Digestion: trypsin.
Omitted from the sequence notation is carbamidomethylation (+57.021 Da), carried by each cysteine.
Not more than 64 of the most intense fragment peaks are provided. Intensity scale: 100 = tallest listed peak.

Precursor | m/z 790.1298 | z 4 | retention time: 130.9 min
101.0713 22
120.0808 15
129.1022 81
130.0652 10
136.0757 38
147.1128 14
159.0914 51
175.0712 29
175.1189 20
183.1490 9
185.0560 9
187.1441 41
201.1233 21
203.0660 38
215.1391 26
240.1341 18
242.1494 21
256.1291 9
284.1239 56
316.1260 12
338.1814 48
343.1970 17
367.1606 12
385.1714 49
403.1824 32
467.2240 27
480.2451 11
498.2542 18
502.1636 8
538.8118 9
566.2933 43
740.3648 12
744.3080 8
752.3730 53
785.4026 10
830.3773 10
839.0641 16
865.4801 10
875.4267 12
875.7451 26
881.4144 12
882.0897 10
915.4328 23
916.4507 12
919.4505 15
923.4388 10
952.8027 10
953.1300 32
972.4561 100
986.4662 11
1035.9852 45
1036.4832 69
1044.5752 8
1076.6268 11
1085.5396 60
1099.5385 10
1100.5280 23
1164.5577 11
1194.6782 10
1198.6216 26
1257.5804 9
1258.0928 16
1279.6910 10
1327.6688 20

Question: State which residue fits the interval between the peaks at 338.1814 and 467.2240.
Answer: The observed gap, 129.0426, agrees with the residue mass of glutamate (E), 129.0426.

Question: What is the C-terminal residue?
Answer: It is arginine (R).

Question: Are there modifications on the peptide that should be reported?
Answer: Modifications to report: none.

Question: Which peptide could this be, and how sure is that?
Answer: DSVTLQWEKPECDGGKEILGYWVEYR
Conf.: very high, 99%

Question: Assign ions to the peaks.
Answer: 175.1189 [y1+], 338.1814 [y2+], 467.2240 [y3+], 566.2933 [y4+], 752.3730 [y5+], 915.4328 [y6+], 972.4561 [y7+], 1085.5396 [y8+], 1198.6216 [y9+], 1327.6688 [y10+], 785.4026 [y13++], 1035.9852 [y17++], 1164.5577 [y19++], 1257.5804 [y20++], 881.4144 [y21+++], 952.8027 [y23+++], 203.0660 [b2+], 403.1824 [b4+], 185.0560 [b2-H2O+], 284.1239 [b3-H2O+], 385.1714 [b4-H2O+], 498.2542 [b5-H2O+], 175.0712 [a2+], 187.1441 [internal TL-CO], 201.1233 [internal VT], 215.1391 [internal TL], 242.1494 [internal LQ], 316.1260 [internal WE], 343.1970 [internal TLQ], 101.0713 [imm. Q], 136.0757 [imm. Y], 159.0914 [imm. W], 953.1300 [y23+++ 13C], 1036.4832 [y17++ 13C], 1258.0928 [y20++ 13C]

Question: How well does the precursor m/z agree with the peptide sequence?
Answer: The calculated m/z equals 790.1288; accordingly, the error equals +1.2 ppm.

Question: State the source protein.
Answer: Titin (Ttn, A2ASS6), residues 32234 to 32259.

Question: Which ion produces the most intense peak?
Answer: What appears at m/z 972.4561 is y7+, namely the last 7 residues (GYWVEYR), charge 1+.

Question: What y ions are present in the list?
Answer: y1, y2, y3, y4, y5, y6, y7, y8, y9, y10, y13, y17, y19, y20, y21 and y23.